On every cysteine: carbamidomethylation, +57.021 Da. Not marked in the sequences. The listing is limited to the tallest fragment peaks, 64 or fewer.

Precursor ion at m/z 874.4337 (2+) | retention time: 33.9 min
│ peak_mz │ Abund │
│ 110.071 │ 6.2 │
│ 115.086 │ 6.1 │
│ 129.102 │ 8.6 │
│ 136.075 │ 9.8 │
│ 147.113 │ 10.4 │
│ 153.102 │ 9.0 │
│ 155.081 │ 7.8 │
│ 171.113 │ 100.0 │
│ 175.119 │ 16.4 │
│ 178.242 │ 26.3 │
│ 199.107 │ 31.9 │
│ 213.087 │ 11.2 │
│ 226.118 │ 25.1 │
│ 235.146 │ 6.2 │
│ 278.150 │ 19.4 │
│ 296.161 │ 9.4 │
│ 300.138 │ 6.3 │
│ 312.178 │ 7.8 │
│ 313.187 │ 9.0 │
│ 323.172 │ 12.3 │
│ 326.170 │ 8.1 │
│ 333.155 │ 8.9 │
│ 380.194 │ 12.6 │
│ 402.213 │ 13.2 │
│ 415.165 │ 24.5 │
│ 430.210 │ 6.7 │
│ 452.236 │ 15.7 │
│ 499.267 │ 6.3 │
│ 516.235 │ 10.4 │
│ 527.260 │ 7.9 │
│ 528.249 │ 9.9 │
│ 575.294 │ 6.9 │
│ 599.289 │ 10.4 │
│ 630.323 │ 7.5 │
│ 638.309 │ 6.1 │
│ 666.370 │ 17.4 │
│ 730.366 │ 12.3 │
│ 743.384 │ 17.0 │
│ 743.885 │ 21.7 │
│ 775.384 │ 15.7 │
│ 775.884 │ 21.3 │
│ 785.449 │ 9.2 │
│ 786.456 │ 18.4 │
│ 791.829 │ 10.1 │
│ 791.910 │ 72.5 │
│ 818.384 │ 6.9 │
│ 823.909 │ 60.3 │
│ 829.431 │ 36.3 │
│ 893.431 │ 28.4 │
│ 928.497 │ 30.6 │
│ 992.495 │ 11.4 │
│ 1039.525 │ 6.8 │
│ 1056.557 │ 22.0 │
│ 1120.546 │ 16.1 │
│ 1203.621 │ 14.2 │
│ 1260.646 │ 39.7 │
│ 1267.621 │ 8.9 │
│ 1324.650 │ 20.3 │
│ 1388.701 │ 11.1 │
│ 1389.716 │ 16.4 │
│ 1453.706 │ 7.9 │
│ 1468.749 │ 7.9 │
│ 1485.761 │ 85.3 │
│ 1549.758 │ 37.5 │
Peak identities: 175.119: y1 +R; 312.178: y2 +H; 516.235: y4 +GM[Oxidation]; 730.366: y6 +TL; 893.431: y7 +Y; 992.495: y8 +V; 1267.621: y10 +FQ; 1324.650: y11 +G; 1549.758: y13 +PQ; 775.384: y13^2; 823.909: y14^2 +P; 199.107: b2 +TP; 296.161: b3 +P; 452.236: y4-CH4SO; 666.370: y6-CH4SO; 829.431: y7-CH4SO; 928.497: y8-CH4SO; 1056.557: y9-CH4SO; 1203.621: y10-CH4SO; 1260.646: y11-CH4SO; 1388.701: y12-CH4SO; 1485.761: y13-CH4SO; 743.384: y13-CH4SO^2; 791.910: y14-CH4SO^2; 278.150: b3-H2O; 171.113: a2; 323.172: int. PPQ; 333.155: int. QGF; 380.194: int. PPQG; 430.210: int. PQGF; 527.260: int. PPQGF; 110.071: imm H; 136.075: imm Y; 743.885: y13-CH4SO^2 iso1; 775.884: y13^2 iso1; 1389.716: y12-CH4SO iso1
Sequence: TPPQGFQVYTLGM[Oxidation]HR [99%]
Modified residues: oxidation on M13
Formula: C78H118N22O22S
Precursor mass error: +1.0 ppm
Share of listed intensity explained: 74%
Bond coverage: 11 of 14
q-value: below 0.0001
Precursor neutral mass: 1746.853 Da
Residues the ladder does not order: F6-Q7, T10-L11, G12-M13

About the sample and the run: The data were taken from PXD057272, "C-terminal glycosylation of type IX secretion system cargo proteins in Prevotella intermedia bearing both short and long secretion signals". The sample material stems from Prevotella intermedia ATCC 25611 = DSM 20706. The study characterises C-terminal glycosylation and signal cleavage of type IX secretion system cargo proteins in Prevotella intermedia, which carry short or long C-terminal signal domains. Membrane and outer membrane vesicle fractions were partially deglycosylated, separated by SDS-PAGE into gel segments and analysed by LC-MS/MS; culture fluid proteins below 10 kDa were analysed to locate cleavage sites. The sample: strain: ATCC 25611; medium: brain-heart infusion and tryptic soy broth with hemin, vitamin K and cysteine; time: 24 h growth. The enzyme used for digestion was trypsin. Acquisition instrument: Orbitrap Fusion Lumos.